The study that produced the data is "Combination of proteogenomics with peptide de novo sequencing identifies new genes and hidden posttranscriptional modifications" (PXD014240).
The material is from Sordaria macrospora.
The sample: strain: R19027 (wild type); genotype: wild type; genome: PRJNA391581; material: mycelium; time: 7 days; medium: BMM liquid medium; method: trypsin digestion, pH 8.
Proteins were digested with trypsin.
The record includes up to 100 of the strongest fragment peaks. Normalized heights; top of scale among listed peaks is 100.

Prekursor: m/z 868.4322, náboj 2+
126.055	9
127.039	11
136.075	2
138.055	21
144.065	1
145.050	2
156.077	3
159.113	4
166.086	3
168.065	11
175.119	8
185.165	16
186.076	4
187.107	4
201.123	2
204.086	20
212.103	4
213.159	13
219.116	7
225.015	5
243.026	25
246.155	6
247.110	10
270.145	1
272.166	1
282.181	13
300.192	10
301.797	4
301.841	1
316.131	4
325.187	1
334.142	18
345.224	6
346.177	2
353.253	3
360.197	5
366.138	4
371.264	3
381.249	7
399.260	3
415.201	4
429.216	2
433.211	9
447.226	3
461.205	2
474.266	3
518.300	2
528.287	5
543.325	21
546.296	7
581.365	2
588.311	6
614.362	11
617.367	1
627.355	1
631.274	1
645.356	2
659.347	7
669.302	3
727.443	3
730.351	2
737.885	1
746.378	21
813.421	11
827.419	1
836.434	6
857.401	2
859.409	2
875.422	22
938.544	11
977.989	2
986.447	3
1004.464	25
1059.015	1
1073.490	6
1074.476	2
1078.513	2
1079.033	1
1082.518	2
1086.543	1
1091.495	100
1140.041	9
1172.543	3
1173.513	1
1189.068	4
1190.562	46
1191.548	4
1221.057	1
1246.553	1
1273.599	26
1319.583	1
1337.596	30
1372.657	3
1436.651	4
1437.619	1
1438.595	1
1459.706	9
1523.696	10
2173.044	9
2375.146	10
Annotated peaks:
  175.119 y(1)
  246.155 y(2)
  345.224 y(3)
  474.266 y(4)
  588.311 y(5)
  659.347 y(6)
  746.378 y(7)
  875.422 y(8)
  1004.464 y(9)
  1091.495 y(10)
  1190.562 y(11)
  1337.596 y(12)
  669.302 y(12)++
  1523.696 y(14)
  213.159 b(2)
  300.192 b(3)
  399.260 b(4)
  546.296 b(5)
  986.447 y(9)-H2O
  1073.490 y(10)-H2O
  1074.476 y(10)-NH3
  1172.543 y(11)-H2O
  1273.599 y(12)-CH4SO
  1319.583 y(12)-H2O
  1459.706 y(14)-CH4SO
  282.181 b(3)-H2O
  381.249 b(4)-H2O
  528.287 b(5)-H2O
  581.365 b(6)-CH4SO
  627.355 b(6)-H2O
  185.165 a(2)
  371.264 a(4)
  518.300 a(5)
  836.434 prec-CH4SO++
  159.113 internal-VS-CO
  187.107 internal-VS
  219.116 internal-VM(+15.99)-CO
  247.110 internal-VM(+15.99)
  316.131 internal-SVM(+15.99)-H2O
  334.142 internal-SVM(+15.99)
  346.177 internal-VM(+15.99)V
  433.211 internal-VSVM(+15.99)
Top candidate: LVSVM(+15.99)VSEESANEVAR
ID confidence: 0.99
Mods: oxidation on M5
Elemental formula: C71H122N20O28S
Theoretical neutral mass: 1734.8458 Da
Share of listed intensity explained: 63%
Backbone bonds with an ion: 14 of 15
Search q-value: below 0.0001
Protein's organism: Sordaria macrospora
Measured neutral mass: 1734.850 Da
Cleavage: one end was not made by the enzyme